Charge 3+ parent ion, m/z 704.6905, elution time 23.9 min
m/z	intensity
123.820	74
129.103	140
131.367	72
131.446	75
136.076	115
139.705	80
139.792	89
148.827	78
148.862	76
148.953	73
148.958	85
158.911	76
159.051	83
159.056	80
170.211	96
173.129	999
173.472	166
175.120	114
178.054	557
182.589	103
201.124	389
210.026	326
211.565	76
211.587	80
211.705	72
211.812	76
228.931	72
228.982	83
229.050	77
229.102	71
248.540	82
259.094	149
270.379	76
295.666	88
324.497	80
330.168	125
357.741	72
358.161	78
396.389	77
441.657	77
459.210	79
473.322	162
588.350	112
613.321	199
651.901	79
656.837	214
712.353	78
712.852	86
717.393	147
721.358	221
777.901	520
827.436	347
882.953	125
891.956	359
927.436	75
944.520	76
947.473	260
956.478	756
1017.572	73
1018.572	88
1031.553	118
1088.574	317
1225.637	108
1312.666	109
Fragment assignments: a2 173.13, y16^2 956.48, y13^2 777.90, b2 201.12, y15^2 891.96, y14^2 827.44, y9 1088.57, y16-H2O^2 947.47, y12^2 721.36, y11^2 656.84, y10^2 613.32, y3 473.32, EE internal 259.09, y5 717.39, b3 330.17, y15-H2O^2 882.95, y8 1031.55, y1 175.12, y4 588.35, y11 1312.67, y10 1225.64, y12-NH3^2 712.85, b4 459.21, EEV internal 358.16, y12-H2O^2 712.35, y7 944.52
Likeliest peptide: SLEEVLESHGSNIEDLK[+57.0215]R
Certainty: moderate
Not ruled out: none found
Measured neutral mass: 2111.050 Da

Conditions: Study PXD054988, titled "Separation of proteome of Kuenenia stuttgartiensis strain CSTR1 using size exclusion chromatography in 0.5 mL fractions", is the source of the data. The biological material was derived from Candidatus Kuenenia stuttgartensis. Experimental condition: run type: fraction series; strain: CSTR1; material: cell extract; extract: size exclusion fraction F18 (0.5 mL); fraction: F18. Proteins were digested with trypsin. Measured on Orbitrap Fusion (HCD).